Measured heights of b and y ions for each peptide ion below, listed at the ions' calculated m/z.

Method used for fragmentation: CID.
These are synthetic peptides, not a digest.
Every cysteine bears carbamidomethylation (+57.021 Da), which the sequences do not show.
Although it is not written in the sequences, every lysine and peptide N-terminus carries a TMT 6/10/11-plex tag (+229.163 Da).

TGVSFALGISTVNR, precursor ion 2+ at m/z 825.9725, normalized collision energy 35
289.162 5 y2
331.218 22 b1
373.711 2 y7 2+
388.239 39 b2
430.253 4 y8 2+
465.772 1 y9 2+
487.308 59 b3
489.278 10 y4
574.340 43 b4
576.310 37 y5
582.822 2 y11 2+
660.867 3 y13 2+
689.394 13 y6
721.408 49 b5
746.416 83 y7
792.445 95 b6
859.500 47 y8
905.529 83 b7
930.537 59 y9
962.551 73 b8
1075.635 57 b9
1077.605 46 y10
1162.667 18 b10
1164.637 100 y11
1263.715 19 b11
1320.727 57 y13
1362.783 6 b12
1476.826 31 b13

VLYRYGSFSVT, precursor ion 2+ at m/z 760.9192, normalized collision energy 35
329.239 13 b1
442.323 10 b2
458.730 1 y8 2+
462.779 1 b5 2+
491.290 2 b6 2+
534.806 5 b7 2+
605.386 7 b3
608.340 13 b8 2+
651.856 100 b9 2+
701.390 62 b10 2+
916.452 5 y8
924.550 1 b5
981.572 2 b6
1068.604 3 b7
1079.516 12 y9
1192.600 29 y10
1215.672 4 b8
1302.704 11 b9

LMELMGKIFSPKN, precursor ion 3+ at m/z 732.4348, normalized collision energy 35
337.705 1 y4 2+
343.254 18 b1
411.240 3 y5 2+
467.782 4 y6 2+
474.295 8 b2
490.319 12 y2
587.371 22 y3
603.337 27 b3
631.374 58 b7 2+
646.411 18 y7 2+
674.403 34 y4
674.921 50 y8 2+
687.916 100 b8 2+
716.421 24 b4
740.442 7 y9 2+
761.451 28 b9 2+
796.984 15 y10 2+
804.966 32 b10 2+
821.472 15 y5
847.462 9 b5
853.493 14 b11 2+
861.505 9 y11 2+
904.483 7 b6
927.025 14 y12 2+
934.556 11 y6
1261.741 3 b7

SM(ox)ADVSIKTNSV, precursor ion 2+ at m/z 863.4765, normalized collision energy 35
650.302 50 b4
653.876 33 b8 2+
761.421 33 b10 2+
777.467 33 y5
804.937 33 b11 2+
977.583 33 y7
1076.651 100 y8

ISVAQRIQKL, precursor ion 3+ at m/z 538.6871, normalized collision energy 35
343.254 6 b1
430.286 4 b2
442.779 14 b6 2+
489.360 10 y2
499.321 2 b7 2+
507.835 2 y6 2+
529.355 10 b3
543.353 3 y7 2+
563.351 2 b8 2+
592.887 4 y8 2+
600.392 16 b4
617.418 13 y3
636.404 20 y9 2+
730.502 100 y4

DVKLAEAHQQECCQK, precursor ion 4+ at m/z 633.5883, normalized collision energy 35
332.686 3 y3 2+
345.197 9 b1
376.276 37 y1
401.265 6 b3 2+
412.701 10 y4 2+
441.599 13 b8 3+
444.266 3 b2
449.543 2 y8 3+
457.807 8 b4 2+
477.223 2 y5 2+
484.285 75 b9 3+
493.326 17 b5 2+
504.334 33 y2
526.972 79 b10 3+
541.252 3 y6 2+
557.847 89 b6 2+
569.986 100 b11 3+
593.366 72 b7 2+
605.281 11 y7 2+
623.329 25 b12 3+
661.895 99 b8 2+
664.365 42 y3
673.811 3 y8 2+
676.673 13 b13 3+
696.696 3 y13 3+
709.329 43 y9 2+
719.359 20 b14 3+
725.925 42 b9 2+
729.719 11 y14 3+
773.851 1 y10 2+
789.954 14 b10 2+
801.523 2 b3
809.369 3 y11 2+
824.396 47 y4
854.475 18 b11 2+
865.911 1 y12 2+
914.608 1 b4
934.490 3 b12 2+
953.438 30 y5
985.645 1 b5
1081.497 13 y6
1114.687 3 b6
1185.724 7 b7
1209.555 3 y7

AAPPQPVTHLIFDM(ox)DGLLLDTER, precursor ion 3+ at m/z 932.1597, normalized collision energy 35
301.207 6 b1
372.244 19 b2
405.209 19 y3
469.297 4 b3
520.236 21 y4
564.822 36 b9 2+
621.364 66 b10 2+
633.320 26 y5
647.303 2 y11 2+
677.906 100 b11 2+
694.409 55 b5
746.404 23 y6
751.440 30 b12 2+
808.954 40 b13 2+
833.921 2 y14 2+
859.488 9 y7
882.471 13 b14 2+
890.530 34 b7
902.451 23 y15 2+
916.510 51 y8
939.985 9 b15 2+
952.975 9 y16 2+
968.495 6 b16 2+
991.577 34 b8
1025.037 38 b17 2+
1031.537 17 y9
1051.035 6 y18 2+
1081.579 36 b18 2+
1115.065 11 y19 2+
1128.636 6 b9
1138.122 36 b19 2+
1163.591 9 y20 2+
1178.572 28 y10
1195.635 36 b20 2+
1212.117 19 y21 2+
1241.720 4 b10
1246.159 6 b21 2+
1247.636 4 y22 2+
1293.599 23 y11
1310.680 15 b22 2+
1354.804 4 b11
1440.667 47 y12
1553.752 36 y13
1666.836 11 y14
1803.895 2 y15

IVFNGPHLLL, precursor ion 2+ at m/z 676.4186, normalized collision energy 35
343.254 1 b1
442.323 2 b2
497.787 98 b7 2+
554.329 99 b8 2+
589.391 2 b3
592.382 1 y5
610.871 100 b9 2+
649.403 1 y6
703.434 4 b4
760.456 8 b5
857.508 1 b6
994.567 3 b7
1009.583 1 y9

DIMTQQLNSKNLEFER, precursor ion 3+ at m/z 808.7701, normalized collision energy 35
304.162 2 y2
345.197 28 b1
451.230 26 y3
458.281 21 b2
580.273 6 y4
582.832 3 y7 2+
589.322 26 b3
626.348 9 y8 2+
683.370 11 y9 2+
690.369 12 b4
693.357 11 y5
739.912 13 y10 2+
818.428 10 b5
866.477 26 b11 2+
867.970 12 y12 2+
918.494 26 y13 2+
923.019 22 b12 2+
946.487 17 b6
984.015 33 y14 2+
987.540 78 b13 2+
1040.557 44 y15 2+
1059.571 12 b7
1061.074 12 b14 2+
1125.596 100 b15 2+
1164.657 4 y7
1173.614 6 b8
1251.689 4 y8
1260.646 3 b9
1365.732 7 y9
1478.816 3 y10
1606.875 1 y11